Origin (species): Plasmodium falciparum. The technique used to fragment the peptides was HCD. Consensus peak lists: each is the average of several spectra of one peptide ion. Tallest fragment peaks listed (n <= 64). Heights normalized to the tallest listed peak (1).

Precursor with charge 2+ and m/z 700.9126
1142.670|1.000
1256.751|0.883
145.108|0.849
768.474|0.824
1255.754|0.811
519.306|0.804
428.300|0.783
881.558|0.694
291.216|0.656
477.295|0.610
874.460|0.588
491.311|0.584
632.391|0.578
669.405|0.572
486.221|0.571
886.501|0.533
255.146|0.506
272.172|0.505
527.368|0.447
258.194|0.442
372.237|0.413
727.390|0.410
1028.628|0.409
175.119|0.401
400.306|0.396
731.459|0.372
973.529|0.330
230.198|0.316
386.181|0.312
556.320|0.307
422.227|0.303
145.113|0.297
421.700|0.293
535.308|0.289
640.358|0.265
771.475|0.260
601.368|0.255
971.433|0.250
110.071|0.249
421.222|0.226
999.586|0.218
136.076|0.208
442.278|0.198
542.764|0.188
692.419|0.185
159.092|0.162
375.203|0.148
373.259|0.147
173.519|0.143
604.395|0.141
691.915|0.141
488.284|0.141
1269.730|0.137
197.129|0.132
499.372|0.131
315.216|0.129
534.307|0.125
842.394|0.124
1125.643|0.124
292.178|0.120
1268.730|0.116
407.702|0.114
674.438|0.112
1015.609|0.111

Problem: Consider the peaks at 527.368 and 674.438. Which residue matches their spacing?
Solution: Difference 147.070, in line with phenylalanine (F) (residue mass 147.068).

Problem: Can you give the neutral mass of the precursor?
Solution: 1399.811 Da; that is (m/z − 1.00728) times 2.

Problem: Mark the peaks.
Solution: y1 +K(itraq4) (291.22), y2 +W (477.30), y3 +Y (640.36), y4 +S (727.39), y5 +F (874.46), y6 +V (973.53), b1 +(itraq4)-I (258.19), b2 +G (315.22), b3 +L (428.30), b4 +V (527.37), b5 +F (674.44), a1 (230.20), a3 (400.31), a4 (499.37), parent-18^2+ (691.92), imm(Y) (136.08), imm(W) (159.09), tag ion (145.11), parent-18^2+ 13C (692.42)

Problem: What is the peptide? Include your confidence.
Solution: (itraq4)-IGLVFSYWK(itraq4) 99%